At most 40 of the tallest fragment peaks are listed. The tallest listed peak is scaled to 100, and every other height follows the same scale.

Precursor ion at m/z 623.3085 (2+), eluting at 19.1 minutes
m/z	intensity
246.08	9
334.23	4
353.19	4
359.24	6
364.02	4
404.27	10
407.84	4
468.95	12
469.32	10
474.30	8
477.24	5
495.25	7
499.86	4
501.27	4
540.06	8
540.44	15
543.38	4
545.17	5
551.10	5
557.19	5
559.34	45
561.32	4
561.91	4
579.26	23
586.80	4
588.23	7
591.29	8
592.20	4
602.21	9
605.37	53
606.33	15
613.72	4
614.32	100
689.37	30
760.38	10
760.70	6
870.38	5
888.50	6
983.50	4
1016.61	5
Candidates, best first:
* QTQQASQDLAR (prob. 99%)
Modifications: none; Molecular formula: C49H84N18O20; Calculated mass: 1244.6109 Da; Matched intensity: 55%; Bond coverage: 9 of 10; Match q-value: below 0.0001; Protein match: Smr domain-containing protein (AB1Y20_014612, A0AB34IDY6); Location: 724-734; Organism: Prymnesium parvum
Explained peaks: y2 +AR = 246.08; y3 +L = 359.24; y4 +D = 474.30; y5 +Q = 602.21; y6 +S = 689.37; y7 +A = 760.38; y8 +Q = 888.50; y9 +Q = 1016.61; y10 2+ +T = 559.34; b5 = 557.19; b4-NH3 = 469.32; b5-NH3 = 540.44; b9-NH3 = 983.50; precursor-H2O 2+ = 614.32

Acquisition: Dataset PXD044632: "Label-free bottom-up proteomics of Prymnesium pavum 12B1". Sample from Prymnesium parvum. Experimental condition: strain: 12B1; material: lyophilized cell pellet; extract: tryptic peptides (urea/SDS lysate). The sample was digested using trypsin. Mass spectrometer Orbitrap Fusion, fragmentation CID. Fragments were measured at unit resolution, so match them within 0.5 m/z.